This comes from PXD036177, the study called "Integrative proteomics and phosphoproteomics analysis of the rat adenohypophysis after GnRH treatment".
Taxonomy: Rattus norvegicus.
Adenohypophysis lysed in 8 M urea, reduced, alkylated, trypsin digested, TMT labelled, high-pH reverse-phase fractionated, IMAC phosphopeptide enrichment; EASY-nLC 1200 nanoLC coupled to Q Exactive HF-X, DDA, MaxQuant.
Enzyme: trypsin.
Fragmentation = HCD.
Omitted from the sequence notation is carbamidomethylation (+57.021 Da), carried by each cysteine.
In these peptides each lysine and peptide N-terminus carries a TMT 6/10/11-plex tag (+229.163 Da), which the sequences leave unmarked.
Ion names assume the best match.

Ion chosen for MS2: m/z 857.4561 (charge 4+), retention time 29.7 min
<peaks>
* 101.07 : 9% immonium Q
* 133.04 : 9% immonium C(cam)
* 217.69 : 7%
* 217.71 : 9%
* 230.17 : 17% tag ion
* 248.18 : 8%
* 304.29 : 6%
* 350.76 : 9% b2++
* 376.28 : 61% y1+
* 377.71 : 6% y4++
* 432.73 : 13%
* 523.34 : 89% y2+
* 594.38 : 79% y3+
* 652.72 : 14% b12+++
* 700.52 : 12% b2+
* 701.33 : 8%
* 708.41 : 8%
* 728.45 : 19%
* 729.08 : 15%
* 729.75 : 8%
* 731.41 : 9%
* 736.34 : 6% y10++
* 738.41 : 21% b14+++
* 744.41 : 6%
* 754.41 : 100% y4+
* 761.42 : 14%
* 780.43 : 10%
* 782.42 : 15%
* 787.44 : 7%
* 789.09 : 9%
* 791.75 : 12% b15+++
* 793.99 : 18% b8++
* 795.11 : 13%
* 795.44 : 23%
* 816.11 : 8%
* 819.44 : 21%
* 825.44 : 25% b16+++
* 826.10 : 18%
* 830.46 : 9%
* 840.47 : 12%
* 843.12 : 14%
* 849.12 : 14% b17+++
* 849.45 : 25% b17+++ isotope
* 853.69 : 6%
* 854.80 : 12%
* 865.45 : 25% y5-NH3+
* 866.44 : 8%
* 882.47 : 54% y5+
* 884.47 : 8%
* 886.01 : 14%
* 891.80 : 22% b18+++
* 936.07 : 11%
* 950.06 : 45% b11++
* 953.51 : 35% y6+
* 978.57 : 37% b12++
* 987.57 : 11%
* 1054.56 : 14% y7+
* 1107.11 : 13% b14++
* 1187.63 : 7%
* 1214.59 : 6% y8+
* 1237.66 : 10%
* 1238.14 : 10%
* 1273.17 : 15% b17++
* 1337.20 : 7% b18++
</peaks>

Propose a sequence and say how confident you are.
LKPGKQCSPSQGPCCTAQCAFK
Chance of being right: 0.99

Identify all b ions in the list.
b2, b8, b11, b12, b14, b15, b16, b17 and b18.

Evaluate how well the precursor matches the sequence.
The expected m/z is 857.4536, making the error +3.0 ppm.

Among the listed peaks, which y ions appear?
y1, y2, y3, y4, y5, y6, y7, y8 and y10.